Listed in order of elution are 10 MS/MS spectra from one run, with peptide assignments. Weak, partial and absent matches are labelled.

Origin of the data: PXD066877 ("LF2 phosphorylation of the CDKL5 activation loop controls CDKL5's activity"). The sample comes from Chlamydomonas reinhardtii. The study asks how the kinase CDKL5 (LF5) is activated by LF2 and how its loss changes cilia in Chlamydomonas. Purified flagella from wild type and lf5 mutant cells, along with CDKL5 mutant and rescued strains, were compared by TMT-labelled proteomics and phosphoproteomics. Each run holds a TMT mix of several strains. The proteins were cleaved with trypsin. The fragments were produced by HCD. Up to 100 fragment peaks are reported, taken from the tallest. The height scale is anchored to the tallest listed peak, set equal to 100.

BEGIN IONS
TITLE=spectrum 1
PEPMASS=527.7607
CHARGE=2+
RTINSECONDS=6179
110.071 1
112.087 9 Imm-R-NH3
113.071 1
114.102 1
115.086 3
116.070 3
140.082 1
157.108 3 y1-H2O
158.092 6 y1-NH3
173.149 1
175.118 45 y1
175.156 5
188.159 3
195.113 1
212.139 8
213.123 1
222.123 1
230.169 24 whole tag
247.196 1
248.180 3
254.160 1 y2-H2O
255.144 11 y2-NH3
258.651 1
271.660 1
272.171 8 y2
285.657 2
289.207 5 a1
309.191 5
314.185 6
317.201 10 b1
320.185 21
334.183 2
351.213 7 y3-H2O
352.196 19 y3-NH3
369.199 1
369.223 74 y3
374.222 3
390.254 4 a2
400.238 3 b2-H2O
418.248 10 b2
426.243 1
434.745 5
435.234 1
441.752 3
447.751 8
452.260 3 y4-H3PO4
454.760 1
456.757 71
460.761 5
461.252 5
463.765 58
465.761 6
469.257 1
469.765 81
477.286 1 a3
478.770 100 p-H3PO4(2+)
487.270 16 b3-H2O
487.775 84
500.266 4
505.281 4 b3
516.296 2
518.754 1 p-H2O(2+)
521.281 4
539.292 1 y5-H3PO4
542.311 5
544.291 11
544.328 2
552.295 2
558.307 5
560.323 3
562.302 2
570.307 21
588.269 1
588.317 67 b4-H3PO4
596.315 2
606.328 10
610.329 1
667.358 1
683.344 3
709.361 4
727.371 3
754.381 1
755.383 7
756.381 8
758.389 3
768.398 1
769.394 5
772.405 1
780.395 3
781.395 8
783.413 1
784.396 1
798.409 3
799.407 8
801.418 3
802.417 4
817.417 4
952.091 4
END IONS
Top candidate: [+229.1629]-STST[+79.9663]PPR [95%]
Modifications: a TMT 6/10/11-plex tag on the N-terminus and phosphorylation on T4
Error: +0.9 ppm

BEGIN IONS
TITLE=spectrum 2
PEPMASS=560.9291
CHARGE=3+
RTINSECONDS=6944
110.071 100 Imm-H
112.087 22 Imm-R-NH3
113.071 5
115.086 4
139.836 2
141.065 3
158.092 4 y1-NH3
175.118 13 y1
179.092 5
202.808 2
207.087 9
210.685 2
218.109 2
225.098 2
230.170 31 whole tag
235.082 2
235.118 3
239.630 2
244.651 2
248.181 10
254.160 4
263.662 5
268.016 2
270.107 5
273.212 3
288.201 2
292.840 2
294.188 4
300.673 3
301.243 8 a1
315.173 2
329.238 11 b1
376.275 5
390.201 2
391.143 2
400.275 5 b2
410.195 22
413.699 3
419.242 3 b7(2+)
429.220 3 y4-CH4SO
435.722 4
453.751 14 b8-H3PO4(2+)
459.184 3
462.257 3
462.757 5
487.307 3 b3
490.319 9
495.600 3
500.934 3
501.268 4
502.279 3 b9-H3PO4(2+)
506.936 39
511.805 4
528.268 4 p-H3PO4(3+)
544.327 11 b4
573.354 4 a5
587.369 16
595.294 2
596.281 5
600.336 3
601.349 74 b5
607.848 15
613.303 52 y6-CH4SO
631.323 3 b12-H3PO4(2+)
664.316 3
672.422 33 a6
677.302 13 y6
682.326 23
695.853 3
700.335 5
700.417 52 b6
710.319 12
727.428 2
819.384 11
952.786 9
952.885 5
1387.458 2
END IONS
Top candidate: [+229.1629]-VASGGVHS[+79.9663]PSNGM[+15.9949]R [99%]
Modifications: a TMT 6/10/11-plex tag on the N-terminus, phosphorylation on S8 and oxidation on M13
Error: +0.1 ppm

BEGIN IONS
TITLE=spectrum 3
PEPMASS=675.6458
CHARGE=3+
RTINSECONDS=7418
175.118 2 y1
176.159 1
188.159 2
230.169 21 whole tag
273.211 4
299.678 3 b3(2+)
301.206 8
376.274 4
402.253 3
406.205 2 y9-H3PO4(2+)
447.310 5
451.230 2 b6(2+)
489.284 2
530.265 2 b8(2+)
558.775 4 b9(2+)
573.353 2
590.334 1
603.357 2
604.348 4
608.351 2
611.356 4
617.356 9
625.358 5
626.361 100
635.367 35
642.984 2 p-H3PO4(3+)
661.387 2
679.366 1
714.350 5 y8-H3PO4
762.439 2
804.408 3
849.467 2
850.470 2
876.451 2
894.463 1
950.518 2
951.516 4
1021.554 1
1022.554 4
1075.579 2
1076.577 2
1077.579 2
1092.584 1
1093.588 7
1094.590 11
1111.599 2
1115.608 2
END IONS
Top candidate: [+229.1629]-RPDSSEASGPPSGS[+79.9663]ASAR [30%] or [+229.1629]-RPDSSEASGPPS[+79.9663]GSASAR [30%] or [+229.1629]-RPDSSEASGPPSGSAS[+79.9663]AR [25%]

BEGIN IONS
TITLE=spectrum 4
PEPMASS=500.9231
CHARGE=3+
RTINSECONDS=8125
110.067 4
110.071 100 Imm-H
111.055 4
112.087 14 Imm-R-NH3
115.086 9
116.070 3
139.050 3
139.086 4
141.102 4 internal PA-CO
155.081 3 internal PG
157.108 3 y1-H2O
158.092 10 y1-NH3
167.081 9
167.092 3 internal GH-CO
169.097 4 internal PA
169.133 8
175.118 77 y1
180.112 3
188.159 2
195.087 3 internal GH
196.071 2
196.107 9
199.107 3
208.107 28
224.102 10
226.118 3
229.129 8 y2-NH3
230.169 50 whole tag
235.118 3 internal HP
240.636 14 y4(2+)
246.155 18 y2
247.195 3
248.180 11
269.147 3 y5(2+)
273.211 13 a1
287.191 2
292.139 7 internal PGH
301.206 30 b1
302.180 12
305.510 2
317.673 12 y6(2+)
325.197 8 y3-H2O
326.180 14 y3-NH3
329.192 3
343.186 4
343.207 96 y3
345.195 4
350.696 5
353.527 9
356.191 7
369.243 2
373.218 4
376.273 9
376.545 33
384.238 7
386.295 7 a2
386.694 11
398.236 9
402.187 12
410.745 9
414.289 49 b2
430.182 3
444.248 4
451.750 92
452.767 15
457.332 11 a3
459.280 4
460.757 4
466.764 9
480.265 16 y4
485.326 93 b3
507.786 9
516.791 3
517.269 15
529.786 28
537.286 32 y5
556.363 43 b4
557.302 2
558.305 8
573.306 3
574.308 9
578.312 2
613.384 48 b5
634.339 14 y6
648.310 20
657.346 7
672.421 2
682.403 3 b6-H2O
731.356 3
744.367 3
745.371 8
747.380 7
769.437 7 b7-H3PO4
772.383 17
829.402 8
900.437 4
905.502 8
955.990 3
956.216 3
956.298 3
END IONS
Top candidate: [+229.1629]-ALAAGSS[+79.9663]PGHPAR [90%] or [+229.1629]-ALAAGS[+79.9663]SPGHPAR [10%]
Modifications: a TMT 6/10/11-plex tag on the N-terminus and phosphorylation on S7
Error: +1.7 ppm

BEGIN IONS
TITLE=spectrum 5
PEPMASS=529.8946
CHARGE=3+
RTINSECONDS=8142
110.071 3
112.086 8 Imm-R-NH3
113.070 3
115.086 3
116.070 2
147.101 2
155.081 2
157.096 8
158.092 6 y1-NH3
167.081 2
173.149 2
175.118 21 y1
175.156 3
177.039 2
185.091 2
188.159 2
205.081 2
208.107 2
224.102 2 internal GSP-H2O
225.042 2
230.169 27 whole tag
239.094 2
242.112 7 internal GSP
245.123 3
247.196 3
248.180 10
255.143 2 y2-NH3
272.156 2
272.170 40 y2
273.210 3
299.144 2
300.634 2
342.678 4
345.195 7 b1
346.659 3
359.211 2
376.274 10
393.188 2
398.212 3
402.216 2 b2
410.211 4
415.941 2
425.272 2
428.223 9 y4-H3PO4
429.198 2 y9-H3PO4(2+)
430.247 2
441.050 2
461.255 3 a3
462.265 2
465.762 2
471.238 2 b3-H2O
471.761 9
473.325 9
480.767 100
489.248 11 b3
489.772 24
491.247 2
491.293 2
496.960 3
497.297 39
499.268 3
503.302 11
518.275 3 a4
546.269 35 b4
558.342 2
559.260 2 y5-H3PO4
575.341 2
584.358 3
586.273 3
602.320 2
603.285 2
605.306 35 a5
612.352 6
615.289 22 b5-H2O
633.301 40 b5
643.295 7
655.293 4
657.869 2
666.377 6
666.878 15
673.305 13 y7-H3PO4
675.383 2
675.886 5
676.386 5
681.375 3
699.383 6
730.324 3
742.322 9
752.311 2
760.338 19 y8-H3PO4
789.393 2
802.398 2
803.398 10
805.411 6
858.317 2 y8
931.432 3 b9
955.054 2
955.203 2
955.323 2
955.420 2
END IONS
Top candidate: [+229.1629]-DGSGSPSGGMSS[+79.9663]PR [90%] or [+229.1629]-DGSGSPSGGMS[+79.9663]SPR [10%]
Modifications: a TMT 6/10/11-plex tag on the N-terminus and phosphorylation on S12
Error: +1.3 ppm

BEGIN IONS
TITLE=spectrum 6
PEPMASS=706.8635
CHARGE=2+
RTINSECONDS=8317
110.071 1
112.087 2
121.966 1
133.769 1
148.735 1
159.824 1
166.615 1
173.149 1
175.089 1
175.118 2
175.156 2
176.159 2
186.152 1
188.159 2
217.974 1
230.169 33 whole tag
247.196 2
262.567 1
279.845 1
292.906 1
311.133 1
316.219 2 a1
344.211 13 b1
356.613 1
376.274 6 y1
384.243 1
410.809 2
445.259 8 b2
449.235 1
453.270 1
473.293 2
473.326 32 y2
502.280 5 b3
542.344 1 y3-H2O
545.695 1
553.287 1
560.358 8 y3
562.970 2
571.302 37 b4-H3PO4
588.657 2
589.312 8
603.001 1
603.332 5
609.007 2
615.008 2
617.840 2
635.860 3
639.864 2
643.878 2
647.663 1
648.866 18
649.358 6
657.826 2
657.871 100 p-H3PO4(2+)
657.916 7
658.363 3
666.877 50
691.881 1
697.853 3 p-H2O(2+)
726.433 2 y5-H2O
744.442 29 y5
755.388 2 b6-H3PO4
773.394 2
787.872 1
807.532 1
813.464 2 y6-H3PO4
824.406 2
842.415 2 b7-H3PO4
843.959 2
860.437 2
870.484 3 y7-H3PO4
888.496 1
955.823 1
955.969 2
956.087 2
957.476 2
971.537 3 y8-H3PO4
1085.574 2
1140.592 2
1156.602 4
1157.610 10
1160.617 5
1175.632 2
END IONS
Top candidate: [+229.1629]-NTGS[+79.9663]PSSPK[+229.1629] [60%] or [+229.1629]-NTGSPS[+79.9663]SPK[+229.1629] [25%] or [+229.1629]-NTGSPSS[+79.9663]PK[+229.1629] [15%]

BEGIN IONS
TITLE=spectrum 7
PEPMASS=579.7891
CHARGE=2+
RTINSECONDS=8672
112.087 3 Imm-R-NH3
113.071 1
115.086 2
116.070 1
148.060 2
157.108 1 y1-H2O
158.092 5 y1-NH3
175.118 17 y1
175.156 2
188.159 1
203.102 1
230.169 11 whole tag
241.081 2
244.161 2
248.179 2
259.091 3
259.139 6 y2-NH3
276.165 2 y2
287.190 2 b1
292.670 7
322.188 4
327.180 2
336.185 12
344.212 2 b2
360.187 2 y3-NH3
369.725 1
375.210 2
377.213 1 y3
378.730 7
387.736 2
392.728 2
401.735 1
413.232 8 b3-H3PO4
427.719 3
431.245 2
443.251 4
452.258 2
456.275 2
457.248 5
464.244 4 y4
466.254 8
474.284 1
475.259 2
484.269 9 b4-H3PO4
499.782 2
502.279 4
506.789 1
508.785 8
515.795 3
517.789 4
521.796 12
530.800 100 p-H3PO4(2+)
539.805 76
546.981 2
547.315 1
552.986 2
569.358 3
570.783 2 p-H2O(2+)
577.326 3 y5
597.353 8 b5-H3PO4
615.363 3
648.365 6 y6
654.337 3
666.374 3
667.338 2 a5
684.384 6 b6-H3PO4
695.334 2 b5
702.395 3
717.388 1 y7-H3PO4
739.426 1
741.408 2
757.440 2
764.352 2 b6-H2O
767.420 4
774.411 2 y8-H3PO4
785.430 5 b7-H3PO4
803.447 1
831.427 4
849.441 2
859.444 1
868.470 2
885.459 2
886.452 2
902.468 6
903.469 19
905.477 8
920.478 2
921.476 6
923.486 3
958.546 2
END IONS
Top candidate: [+229.1629]-GGS[+79.9663]ALSTTR [99%]
Modifications: a TMT 6/10/11-plex tag on the N-terminus and phosphorylation on S3
Error: -0.7 ppm

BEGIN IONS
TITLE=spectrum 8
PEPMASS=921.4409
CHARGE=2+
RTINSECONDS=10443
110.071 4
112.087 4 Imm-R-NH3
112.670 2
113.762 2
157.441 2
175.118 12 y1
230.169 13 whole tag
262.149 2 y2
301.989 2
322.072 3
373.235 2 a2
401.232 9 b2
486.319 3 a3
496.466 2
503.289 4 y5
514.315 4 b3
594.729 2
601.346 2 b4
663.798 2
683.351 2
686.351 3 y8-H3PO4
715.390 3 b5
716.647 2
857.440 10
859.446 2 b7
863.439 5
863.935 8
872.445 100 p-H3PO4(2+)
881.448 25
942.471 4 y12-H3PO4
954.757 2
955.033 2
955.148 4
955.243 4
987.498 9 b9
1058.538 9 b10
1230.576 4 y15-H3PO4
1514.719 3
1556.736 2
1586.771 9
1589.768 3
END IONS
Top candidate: [+229.1629]-GNISNSGGAAGGS[+79.9663]GLASR [99%]
Modifications: a TMT 6/10/11-plex tag on the N-terminus and phosphorylation on S13
Error: +2.2 ppm

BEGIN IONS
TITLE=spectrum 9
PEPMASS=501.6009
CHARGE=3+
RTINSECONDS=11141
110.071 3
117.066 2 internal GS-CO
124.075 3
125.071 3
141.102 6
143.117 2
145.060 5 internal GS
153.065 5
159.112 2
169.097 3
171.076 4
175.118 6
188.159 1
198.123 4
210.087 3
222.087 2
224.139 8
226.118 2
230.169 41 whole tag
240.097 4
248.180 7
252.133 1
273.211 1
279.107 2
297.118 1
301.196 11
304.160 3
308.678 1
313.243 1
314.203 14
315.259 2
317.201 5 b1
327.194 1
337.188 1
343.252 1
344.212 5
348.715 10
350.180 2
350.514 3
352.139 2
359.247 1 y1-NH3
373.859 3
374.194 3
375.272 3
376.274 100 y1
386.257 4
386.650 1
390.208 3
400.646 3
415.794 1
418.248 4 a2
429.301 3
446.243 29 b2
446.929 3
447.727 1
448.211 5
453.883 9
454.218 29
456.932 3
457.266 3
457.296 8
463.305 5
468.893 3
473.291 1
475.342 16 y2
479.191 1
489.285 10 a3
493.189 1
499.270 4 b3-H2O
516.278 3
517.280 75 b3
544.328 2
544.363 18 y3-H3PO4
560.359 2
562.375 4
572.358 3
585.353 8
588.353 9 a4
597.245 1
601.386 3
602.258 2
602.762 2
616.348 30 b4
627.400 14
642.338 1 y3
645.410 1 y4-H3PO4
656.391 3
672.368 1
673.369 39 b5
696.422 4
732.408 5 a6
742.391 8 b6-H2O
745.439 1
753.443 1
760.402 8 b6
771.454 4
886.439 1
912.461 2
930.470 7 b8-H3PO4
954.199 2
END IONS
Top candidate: [+229.1629]-SEAVGSTS[+79.9663]VK[+229.1629] [90%] or [+229.1629]-SEAVGST[+79.9663]SVK[+229.1629] [10%]
Modifications: a TMT 6/10/11-plex tag on the N-terminus, phosphorylation on S8 and a TMT 6/10/11-plex tag on K10
Error: +0.9 ppm

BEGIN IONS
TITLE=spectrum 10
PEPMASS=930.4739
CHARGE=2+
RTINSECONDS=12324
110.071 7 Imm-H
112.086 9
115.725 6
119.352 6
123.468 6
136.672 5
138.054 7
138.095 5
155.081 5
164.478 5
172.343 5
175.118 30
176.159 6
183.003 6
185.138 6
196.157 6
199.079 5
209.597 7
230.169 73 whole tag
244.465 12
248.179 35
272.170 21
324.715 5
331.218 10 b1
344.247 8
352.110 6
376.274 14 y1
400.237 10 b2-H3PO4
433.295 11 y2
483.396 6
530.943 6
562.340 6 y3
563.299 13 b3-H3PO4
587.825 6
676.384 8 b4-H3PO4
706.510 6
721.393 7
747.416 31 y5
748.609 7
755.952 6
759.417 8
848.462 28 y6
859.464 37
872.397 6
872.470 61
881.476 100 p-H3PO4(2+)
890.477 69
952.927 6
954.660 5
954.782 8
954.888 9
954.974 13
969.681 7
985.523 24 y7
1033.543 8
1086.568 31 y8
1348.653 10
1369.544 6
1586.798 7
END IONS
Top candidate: [+229.1629]-TS[+79.9663]YITHTGQEGK[+229.1629] [95%]
Modifications: a TMT 6/10/11-plex tag on the N-terminus, phosphorylation on S2 and a TMT 6/10/11-plex tag on K12
Error: +5.4 ppm